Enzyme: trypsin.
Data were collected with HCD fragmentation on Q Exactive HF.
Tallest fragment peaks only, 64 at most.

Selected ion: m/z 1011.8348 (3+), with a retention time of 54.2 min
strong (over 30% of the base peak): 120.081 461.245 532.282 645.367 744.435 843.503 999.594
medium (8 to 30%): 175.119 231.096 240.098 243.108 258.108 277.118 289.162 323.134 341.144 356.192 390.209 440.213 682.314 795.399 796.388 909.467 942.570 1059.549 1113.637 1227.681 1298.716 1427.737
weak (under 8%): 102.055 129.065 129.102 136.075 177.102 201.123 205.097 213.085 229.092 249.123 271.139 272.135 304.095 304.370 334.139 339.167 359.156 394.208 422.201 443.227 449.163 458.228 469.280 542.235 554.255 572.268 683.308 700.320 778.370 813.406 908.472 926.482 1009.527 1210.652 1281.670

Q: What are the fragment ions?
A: 175.119 y1 +R, 289.162 y2 +N, 390.209 y3 +T, 461.245 y4 +A, 532.282 y5 +A, 645.367 y6 +L, 744.435 y7 +V, 843.503 y8 +V, 942.570 y9 +V, 999.594 y10 +G, 1113.637 y11 +N, 1227.681 y12 +N, 1298.716 y13 +A, 258.108 b2 +EQ, 359.156 b3 +T, 458.228 b4 +V, 572.268 b5 +N, 700.320 b6 +Q, 813.406 b7 +L, 272.135 y2-NH3, 1210.652 y12-NH3, 240.098 b2-H2O, 341.144 b3-H2O, 440.213 b4-H2O, 554.255 b5-H2O, 682.314 b6-H2O, 795.399 b7-H2O, 796.388 b7-NH3, 909.467 b8-NH3, 1009.527 b9-H2O, 102.055 a1, 177.102 internal GF-CO, 201.123 internal TV, 205.097 internal GF, 213.085 internal TE-H2O, 229.092 internal NN, 231.096 internal TE, 243.108 internal NQ, 249.123 internal FE-CO, 271.139 internal NGV, 277.118 internal FE, 304.095 internal MDG, 334.139 internal GFE, 356.192 internal NQL, 443.227 internal QTVN, 449.163 internal DGFE, 120.081 imm F

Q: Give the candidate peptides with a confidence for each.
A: EQTVNQLLTEMDGFEANNGVVVLAATNR - confident, 99%

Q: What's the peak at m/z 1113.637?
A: Peak m/z 1113.637 -> y11: the last 11 residues (NGVVVLAATNR), charge 1+.

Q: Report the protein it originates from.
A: WW domain-containing protein (PCOR1329_LOCUS37123, A0ABN9TA95, Prorocentrum cordatum), residues 450 to 477 (shared; other genes: 3).

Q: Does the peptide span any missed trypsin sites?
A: It has none.

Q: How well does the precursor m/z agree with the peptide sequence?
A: The calculated m/z equals 1011.8364; accordingly, the error equals -1.6 ppm.